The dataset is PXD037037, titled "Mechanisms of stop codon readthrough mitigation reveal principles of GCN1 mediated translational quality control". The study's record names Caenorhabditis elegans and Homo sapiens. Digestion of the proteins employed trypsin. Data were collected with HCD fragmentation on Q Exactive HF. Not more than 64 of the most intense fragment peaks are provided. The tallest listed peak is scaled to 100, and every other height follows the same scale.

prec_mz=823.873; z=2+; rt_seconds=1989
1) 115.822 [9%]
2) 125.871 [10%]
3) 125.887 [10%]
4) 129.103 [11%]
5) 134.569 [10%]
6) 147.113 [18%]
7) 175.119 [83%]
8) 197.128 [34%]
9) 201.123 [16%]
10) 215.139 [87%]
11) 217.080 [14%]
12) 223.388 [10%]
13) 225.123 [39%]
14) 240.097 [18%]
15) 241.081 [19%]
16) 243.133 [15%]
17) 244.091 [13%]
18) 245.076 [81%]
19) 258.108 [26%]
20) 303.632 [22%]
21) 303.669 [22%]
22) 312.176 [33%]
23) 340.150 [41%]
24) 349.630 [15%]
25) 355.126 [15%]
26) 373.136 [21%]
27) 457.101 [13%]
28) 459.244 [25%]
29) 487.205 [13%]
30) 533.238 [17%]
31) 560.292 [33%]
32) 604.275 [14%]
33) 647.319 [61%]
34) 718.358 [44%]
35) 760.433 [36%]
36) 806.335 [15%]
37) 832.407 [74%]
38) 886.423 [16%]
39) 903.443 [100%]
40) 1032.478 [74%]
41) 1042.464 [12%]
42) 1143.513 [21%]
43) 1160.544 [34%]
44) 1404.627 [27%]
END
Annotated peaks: 175.119 = y1+ +R, 312.176 = y2+ +H, 459.244 = y3+ +F, 560.292 = y4+ +T, 647.319 = y5+ +S, 718.358 = y6+ +A, 832.407 = y7+ +N, 903.443 = y8+ +A, 1032.478 = y9+ +E, 1160.544 = y10+ +Q, 1404.627 = y12+ +DE, 243.133 = b2+ +EI, 487.205 = b4+ +DE, 886.423 = y8-NH3+, 1143.513 = y10-NH3+, 225.123 = b2-H2O+, 340.150 = b3-H2O+, 215.139 = a2+, 217.080 = int. DE-CO, 240.097 = int. EQ-H2O, 245.076 = int. DE, 258.108 = int. EQ, 355.126 = int. DEQ-H2O, 373.136 = int. DEQ
Rank 1: EIDEQEANASTFHR (confidence 99%)
Formula: C68H103N21O27; Calculated mass: 1645.7332 Da; Backbone bonds with an ion: 11 of 13; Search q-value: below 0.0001; Protein match: E3 ubiquitin-protein ligase HERC2 (HERC2, O95714); Protein positions: 970-983; Measured neutral mass: 1645.731 Da; Order taken from the database: E1-I2, D3-E4